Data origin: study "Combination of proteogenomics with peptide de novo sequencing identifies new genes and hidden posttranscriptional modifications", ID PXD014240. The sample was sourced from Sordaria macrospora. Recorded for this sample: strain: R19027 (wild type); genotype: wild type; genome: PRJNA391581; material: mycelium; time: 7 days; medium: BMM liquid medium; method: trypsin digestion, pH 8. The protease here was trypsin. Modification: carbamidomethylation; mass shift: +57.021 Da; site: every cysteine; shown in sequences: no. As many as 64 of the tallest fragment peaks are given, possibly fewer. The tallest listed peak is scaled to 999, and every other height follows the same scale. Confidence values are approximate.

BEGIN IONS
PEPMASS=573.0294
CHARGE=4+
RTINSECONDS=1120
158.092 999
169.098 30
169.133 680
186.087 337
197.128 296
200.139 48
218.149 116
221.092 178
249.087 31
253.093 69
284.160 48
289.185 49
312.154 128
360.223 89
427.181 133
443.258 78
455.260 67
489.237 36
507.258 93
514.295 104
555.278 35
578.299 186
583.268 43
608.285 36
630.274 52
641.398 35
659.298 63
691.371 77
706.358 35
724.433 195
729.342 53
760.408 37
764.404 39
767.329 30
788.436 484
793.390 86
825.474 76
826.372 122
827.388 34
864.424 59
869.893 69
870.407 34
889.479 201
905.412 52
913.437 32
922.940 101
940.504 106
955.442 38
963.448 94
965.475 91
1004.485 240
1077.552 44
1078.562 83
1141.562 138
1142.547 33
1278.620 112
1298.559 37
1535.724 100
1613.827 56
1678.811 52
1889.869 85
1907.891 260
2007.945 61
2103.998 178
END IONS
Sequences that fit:
#1 NAPVDDGVKDHHDTPLAM(+15.99)AAAK, 0.99
PTMs: oxidation on M18
Precursor mass error: +1.3 ppm
Cleavages seen: 12 of 21
Neutral mass: 2288.088 Da
Order taken from the database: N1-A2, P3-V4, D5-D10, H12-D13, A21-K22
Peak labels: 218.15 [y2], 289.19 [y3], 360.22 [y4], 507.26 [y5], 578.30 [y6], 691.37 [y7], 788.44 [y8], 889.48 [y9], 1141.56 [y11], 1278.62 [y12], 1907.89 [y18], 2104.00 [y20], 186.09 [b2], 200.14 [y2-H2O], 443.26 [y5-CH4SO], 514.30 [y6-CH4SO], 724.43 [y8-CH4SO], 940.50 [y10-CH4SO], 1613.83 [y16-CH4SO], 1889.87 [y18-H2O], 2007.95 [b20-CH4SO], 158.09 [a2], 169.10 [int(AP)], 169.13 [int(PV-CO)], 197.13 [int(PV)], 253.09 [int(DH)], 312.15 [int(PVD)], 427.18 [int(PVDD)], 583.27 [int(PVDDGV)]